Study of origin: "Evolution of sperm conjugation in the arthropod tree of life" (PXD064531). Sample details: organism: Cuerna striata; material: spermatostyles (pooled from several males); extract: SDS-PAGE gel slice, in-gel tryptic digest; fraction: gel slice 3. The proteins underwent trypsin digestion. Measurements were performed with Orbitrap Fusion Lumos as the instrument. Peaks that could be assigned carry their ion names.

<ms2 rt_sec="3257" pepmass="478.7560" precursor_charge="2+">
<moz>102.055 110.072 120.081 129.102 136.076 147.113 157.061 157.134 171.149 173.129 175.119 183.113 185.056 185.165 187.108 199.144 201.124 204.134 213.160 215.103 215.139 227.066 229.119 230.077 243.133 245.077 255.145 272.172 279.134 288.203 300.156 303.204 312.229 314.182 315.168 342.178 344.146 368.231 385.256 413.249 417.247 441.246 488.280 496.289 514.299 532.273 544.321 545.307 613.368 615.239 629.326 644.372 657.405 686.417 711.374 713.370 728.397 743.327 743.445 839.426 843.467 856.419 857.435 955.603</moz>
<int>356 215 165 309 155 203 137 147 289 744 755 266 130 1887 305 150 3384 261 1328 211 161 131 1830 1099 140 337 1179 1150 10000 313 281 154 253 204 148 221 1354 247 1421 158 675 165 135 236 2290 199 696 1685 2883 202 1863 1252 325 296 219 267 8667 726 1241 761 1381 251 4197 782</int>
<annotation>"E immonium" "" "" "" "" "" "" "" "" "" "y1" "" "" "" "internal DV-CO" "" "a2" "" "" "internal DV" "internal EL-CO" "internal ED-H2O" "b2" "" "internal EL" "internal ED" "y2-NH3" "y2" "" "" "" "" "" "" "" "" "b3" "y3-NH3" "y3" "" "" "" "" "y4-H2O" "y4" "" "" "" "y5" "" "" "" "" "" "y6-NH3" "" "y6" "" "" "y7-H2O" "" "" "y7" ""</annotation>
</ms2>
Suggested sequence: VEDVELPR
Confidence: very high, 99%
Modifications: none
Molecular formula: C41H69N11O15
Calculated mass: 955.4975 Da
Intensity explained: 51%
Order not shown by the fragments: none
Probable co-eluting peptide: LVVVGAGGVGK [z=2] - 147.11 y1; 204.13 y2; 213.16 b2; 303.20 y3; 312.23 b3; 417.25 y5; 488.28 y6; 545.31 y7; 644.37 y8; 743.45 y9